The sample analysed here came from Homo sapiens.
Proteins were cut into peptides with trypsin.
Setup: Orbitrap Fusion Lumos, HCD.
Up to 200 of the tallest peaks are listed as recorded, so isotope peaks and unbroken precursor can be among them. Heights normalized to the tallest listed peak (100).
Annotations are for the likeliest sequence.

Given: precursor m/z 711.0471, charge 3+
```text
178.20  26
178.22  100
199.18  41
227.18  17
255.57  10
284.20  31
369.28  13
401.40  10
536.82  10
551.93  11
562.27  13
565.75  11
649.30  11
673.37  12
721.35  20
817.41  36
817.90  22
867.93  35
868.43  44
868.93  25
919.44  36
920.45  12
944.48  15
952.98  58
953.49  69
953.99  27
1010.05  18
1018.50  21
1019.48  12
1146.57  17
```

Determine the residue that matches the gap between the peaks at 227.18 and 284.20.
The step is 57.02; glycine (G) has residue mass 57.02 and matches it.

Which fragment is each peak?
m/z 562.27: y_4
m/z 649.30: y_5
m/z 919.44: y_8
m/z 1018.50: y_9
m/z 1146.57: y_10
m/z 817.41: y_14²⁺
m/z 867.93: y_15²⁺
m/z 952.98: y_17²⁺
m/z 227.18: b_2
m/z 284.20: b_3
m/z 944.48: y_17-NH3²⁺
m/z 199.18: a_2
m/z 817.90: y_14²⁺ iso1
m/z 868.43: y_15²⁺ iso1
m/z 868.93: y_15²⁺ iso2
m/z 920.45: y_8 iso1
m/z 953.49: y_17²⁺ iso1
m/z 953.99: y_17²⁺ iso2

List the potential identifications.
- LLGLTGSTK(gg)QVAQASHSYR (99%)

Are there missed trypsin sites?
Missed sites: 0.

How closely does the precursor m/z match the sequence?
The expected m/z is 711.0467, making the error +0.6 ppm.

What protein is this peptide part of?
Protein SCO2 homolog, mitochondrial (SCO2, O43819), residues 188 to 206.